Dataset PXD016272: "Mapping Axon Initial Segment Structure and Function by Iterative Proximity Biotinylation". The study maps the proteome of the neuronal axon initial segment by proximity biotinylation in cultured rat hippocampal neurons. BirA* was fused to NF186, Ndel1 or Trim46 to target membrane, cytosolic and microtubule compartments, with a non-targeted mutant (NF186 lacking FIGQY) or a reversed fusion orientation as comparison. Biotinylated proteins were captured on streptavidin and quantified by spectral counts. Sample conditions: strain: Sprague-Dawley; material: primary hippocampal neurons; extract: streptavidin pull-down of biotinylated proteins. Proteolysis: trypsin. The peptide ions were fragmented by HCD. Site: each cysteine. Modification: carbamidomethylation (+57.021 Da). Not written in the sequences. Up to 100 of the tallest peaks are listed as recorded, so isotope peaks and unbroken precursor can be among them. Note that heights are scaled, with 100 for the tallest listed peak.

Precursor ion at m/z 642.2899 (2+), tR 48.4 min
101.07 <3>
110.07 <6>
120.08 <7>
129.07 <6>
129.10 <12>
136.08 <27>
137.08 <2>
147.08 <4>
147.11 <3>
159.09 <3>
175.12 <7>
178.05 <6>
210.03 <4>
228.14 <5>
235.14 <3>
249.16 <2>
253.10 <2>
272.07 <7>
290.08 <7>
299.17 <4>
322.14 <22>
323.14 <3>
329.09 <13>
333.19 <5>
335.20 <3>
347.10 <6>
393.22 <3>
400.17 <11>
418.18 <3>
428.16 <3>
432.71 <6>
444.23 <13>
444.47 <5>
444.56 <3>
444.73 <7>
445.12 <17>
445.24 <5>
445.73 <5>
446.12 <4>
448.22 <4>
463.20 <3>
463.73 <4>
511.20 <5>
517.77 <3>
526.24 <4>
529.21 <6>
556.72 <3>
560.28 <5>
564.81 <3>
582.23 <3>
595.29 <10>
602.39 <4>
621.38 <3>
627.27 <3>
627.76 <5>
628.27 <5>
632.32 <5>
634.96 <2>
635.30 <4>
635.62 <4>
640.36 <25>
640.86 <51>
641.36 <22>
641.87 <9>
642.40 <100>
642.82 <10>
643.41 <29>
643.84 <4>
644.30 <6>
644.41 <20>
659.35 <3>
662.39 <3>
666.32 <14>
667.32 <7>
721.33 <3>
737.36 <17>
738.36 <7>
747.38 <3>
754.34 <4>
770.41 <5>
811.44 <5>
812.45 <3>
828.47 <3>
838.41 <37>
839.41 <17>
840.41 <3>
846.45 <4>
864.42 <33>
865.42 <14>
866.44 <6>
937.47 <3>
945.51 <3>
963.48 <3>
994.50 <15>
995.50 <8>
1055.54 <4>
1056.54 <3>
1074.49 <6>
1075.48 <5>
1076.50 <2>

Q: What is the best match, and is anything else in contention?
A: ECGVTAAFDASR - high

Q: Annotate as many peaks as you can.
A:
ion	m/z
y1	175.12
y3	333.19
y4	448.22
y5	595.29
y6	666.32
y7	737.36
y8	838.41
y9	937.47
y10	994.50
b2	290.08
b3	347.10
b2-18	272.07
b3-18	329.09
b4-18	428.16
b5-18	529.21
CGVT internal	418.18
imm F	120.08
y6 isotope	667.32
y7 isotope	738.36
y8 isotope	839.41
y8 2nd isotope	840.41
y10 isotope	995.50

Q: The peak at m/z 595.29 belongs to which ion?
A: Ion y5 is the peak at m/z 595.29: the last 5 residues (FDASR), charge 1+.